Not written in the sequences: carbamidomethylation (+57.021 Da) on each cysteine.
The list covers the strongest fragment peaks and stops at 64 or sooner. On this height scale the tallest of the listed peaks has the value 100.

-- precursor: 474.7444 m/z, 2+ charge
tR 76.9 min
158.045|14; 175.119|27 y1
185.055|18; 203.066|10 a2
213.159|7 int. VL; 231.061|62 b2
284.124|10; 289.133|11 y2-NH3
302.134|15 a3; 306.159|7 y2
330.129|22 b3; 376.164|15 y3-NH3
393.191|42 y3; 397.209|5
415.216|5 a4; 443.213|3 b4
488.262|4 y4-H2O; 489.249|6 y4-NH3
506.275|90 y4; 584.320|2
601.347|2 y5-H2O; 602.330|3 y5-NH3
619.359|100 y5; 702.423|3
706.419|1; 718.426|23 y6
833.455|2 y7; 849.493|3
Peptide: N(+0.98)DVLISMR (secure)
Elemental formula: C39H69N11O14S; Calculated monoisotopic mass: 947.4746 Da; Precursor error: -0.4 ppm; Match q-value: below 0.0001; Order taken from the database: none

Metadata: Material from Salmo salar was analysed. Recorded for this sample: material: blood plasma. Cleavage enzyme: trypsin. The mass spectrometer used for acquisition was Q Exactive.